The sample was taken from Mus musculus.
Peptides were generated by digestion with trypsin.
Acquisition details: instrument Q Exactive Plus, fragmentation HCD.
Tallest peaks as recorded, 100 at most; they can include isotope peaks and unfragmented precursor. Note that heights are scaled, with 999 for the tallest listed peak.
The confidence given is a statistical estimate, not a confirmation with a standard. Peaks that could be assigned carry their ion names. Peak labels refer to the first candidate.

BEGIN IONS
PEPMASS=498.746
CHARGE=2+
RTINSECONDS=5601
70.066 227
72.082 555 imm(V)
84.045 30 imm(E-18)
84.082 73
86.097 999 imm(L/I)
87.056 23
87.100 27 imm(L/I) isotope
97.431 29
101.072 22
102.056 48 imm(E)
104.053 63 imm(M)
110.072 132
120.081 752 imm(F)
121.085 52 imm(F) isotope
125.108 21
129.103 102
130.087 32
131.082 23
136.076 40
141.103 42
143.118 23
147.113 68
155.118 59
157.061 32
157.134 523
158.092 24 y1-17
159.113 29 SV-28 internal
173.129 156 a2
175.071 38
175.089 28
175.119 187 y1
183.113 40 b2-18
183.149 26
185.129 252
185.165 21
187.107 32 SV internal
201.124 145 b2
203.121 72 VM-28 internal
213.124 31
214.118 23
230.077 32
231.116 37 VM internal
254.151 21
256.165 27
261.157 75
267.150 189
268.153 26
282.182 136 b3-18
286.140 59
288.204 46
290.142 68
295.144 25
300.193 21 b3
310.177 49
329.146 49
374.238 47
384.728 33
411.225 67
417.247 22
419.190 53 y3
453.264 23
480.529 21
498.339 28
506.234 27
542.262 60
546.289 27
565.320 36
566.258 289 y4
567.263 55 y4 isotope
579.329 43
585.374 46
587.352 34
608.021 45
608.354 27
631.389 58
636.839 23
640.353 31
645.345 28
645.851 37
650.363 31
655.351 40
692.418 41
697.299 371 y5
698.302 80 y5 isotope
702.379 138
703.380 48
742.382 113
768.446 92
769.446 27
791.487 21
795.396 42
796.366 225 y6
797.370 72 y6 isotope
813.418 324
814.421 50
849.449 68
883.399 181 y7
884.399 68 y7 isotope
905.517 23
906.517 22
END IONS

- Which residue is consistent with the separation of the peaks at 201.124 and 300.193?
  Taking the difference yields 99.069, in agreement with valine (V), residue mass 99.068.

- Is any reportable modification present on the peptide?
  No, nothing to report.

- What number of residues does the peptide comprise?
  Length: 8 residues.

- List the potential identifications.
  LSVMFEDR
Est. probability: 99%

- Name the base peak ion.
  That's imm(L/I) at m/z 86.097, in other words the immonium ion of leucine or isoleucine.